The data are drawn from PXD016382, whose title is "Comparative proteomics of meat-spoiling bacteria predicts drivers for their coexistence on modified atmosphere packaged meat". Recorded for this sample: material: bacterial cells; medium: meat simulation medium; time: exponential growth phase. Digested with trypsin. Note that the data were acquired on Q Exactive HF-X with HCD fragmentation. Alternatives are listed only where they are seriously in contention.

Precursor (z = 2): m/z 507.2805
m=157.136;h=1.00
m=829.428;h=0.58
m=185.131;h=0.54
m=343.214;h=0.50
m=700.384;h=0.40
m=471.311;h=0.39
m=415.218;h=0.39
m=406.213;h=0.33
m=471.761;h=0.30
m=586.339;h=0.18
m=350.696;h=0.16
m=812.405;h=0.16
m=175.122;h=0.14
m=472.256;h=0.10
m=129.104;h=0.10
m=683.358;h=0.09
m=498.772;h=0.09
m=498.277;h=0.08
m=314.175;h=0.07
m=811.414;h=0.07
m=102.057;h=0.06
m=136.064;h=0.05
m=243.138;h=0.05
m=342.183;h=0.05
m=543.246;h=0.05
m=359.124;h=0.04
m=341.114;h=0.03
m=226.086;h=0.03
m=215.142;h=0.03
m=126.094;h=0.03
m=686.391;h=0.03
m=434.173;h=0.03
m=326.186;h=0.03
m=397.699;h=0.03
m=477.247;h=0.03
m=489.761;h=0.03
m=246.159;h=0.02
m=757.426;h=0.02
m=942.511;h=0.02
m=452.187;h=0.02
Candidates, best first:
1. ALENDKPAR - high
Mods: none | Chemical formula: C42H72N14O15 | Explained intensity: 92% | Cleavages seen: 8 of 8 | Species: Brochothrix thermosphacta | Cleavage: one end was not made by the enzyme | Residues whose order the peaks leave open: none
Ions assigned: E immonium at 102.057; a2+ at 157.136; y1+ at 175.122; b2+ at 185.131; internal-LE-CO at 215.142; internal-LE at 243.138; y2+ at 246.159; b3+ at 314.175; y3-NH3+ at 326.186; internal-END-H2O at 341.114; y6-NH3++ at 342.183; y3+ at 343.214; y6++ at 350.696; internal-END at 359.124; y7-H2O++ at 406.213; y7++ at 415.218; y4+ at 471.311; y8++ at 471.761; prec-H2O++ at 498.277; prec-NH3++ at 498.772; b5+ at 543.246; y5+ at 586.339; y6-NH3+ at 683.358; y6+ at 700.384; y7-H2O+ at 811.414; y7-NH3+ at 812.405; y7+ at 829.428; y8+ at 942.511